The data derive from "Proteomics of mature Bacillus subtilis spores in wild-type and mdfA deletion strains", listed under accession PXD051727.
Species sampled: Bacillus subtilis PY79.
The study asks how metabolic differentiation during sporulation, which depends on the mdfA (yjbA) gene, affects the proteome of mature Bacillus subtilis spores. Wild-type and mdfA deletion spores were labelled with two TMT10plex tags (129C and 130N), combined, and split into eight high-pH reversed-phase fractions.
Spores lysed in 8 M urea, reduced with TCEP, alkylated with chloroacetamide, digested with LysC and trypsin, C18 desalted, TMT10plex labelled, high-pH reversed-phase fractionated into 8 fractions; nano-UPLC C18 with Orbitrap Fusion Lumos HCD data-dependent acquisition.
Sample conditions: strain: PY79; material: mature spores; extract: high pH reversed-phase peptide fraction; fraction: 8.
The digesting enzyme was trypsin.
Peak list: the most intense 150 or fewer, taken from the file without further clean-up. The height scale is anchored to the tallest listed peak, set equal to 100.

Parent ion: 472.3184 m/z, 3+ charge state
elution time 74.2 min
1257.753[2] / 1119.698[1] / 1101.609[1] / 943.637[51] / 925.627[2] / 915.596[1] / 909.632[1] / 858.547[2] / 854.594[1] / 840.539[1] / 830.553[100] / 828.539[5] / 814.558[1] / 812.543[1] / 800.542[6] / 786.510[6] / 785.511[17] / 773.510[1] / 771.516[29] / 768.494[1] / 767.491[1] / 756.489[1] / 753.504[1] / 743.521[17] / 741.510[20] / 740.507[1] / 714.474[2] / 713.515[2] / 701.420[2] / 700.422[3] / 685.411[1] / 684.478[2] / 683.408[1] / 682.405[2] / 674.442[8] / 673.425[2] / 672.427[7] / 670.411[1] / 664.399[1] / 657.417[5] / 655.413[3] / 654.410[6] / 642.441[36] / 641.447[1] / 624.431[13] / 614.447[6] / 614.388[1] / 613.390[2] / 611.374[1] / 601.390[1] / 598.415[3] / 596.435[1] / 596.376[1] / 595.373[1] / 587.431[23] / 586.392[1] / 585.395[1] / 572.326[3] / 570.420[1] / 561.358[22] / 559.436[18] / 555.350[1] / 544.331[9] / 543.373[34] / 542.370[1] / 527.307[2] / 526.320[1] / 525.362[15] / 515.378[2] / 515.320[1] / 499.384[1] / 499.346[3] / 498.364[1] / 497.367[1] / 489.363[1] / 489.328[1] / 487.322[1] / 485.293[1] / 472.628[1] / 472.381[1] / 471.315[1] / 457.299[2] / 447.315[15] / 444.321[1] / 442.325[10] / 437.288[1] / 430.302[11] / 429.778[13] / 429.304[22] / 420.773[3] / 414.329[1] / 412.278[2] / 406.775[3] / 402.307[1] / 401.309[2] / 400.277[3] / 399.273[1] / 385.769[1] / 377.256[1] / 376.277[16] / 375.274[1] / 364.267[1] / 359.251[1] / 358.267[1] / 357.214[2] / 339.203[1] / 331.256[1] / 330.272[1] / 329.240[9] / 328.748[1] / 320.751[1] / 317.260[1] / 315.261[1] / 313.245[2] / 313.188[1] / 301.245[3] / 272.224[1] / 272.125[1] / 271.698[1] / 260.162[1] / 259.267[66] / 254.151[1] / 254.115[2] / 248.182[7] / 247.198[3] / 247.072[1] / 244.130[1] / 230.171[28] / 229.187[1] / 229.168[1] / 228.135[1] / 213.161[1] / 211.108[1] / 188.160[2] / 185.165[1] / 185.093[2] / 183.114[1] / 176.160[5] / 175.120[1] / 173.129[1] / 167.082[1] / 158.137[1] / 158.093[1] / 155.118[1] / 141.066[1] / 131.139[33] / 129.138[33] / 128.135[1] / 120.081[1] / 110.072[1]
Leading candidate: (tmt)-VITVVLNAK(tmt)
Match confidence: firm
Alternatives: none
Elemental formula: C60[13C]8H121N13[15N]2O16
Intensity explained: 41%
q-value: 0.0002
From protein: D-alanyl-D-alanine carboxypeptidase DacA (dacA, P08750)
Position in protein: 280-288
Measured neutral mass: 1413.933 Da
Residues the ladder does not order: none
Marked peaks: y1 376.277; y2 447.315; y3 561.358; y4 674.442; y5 773.510; y7++ 487.322; b1 329.240; b2 442.325; b3 543.373; b4 642.441; b5 741.510; b6 854.594; y1-H2O 358.267; y1-NH3 359.251; y2-H2O 429.304; y3-NH3 544.331; y4-NH3 657.417; y5-NH3 756.489; b3-H2O 525.362; b4-H2O 624.431; a1 301.245; a2 414.329; a3 515.378; a4 614.447; a5 713.515; tag ion 230.171; reporter 128.135; reporter 129.138; reporter 131.139